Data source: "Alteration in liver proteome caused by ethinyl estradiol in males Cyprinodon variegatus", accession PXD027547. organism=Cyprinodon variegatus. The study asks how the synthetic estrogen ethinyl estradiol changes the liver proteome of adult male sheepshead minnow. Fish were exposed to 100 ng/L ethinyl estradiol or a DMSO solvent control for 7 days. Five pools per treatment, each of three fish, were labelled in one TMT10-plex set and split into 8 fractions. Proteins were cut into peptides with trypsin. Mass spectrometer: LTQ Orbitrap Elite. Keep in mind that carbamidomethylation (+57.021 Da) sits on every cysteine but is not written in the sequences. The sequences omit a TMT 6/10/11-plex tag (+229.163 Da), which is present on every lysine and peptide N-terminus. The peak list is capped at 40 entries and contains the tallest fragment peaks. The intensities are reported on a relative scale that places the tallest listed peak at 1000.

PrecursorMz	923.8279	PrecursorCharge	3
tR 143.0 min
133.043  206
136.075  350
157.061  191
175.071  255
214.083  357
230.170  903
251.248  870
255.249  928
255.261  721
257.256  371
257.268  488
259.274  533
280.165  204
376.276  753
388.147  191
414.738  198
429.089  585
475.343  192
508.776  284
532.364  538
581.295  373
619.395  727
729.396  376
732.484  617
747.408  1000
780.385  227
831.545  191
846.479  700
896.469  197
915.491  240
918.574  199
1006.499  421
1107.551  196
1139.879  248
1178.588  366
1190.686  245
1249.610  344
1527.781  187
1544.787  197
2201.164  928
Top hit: TLESSVCTAAVCAGSGASVLSGVK
Est. probability: 99%
Chemical formula: C110[13C]8H203N29[15N]2O40S2; Mass error: +5.9 ppm; Explained intensity: 49%; Bonds covered: 14 of 23; Neutral mass: 2768.462 Da; Order not shown by the fragments: T1-S5, V11-A13, G14-A17
Assignments:
133.043  206 = Imm-C(cam)
136.075  350 = n/a
157.061  191 = internal SS-H2O
175.071  255 = internal SS
214.083  357 = n/a
230.170  903 = cleaved tag
251.248  870 = n/a
255.249  928 = n/a
255.261  721 = n/a
257.256  371 = n/a
257.268  488 = n/a
259.274  533 = n/a
280.165  204 = n/a
376.276  753 = y1
388.147  191 = n/a
414.738  198 = n/a
429.089  585 = n/a
475.343  192 = y2
508.776  284 = n/a
532.364  538 = y3
581.295  373 = n/a
619.395  727 = y4
729.396  376 = b5-H2O
732.484  617 = y5
747.408  1000 = b5
780.385  227 = n/a
831.545  191 = y6
846.479  700 = b6
896.469  197 = n/a
915.491  240 = n/a
918.574  199 = y7
1006.499  421 = b7
1107.551  196 = b8
1139.879  248 = n/a
1178.588  366 = b9
1190.686  245 = y11
1249.610  344 = b10
1527.781  187 = n/a
1544.787  197 = n/a
2201.164  928 = n/a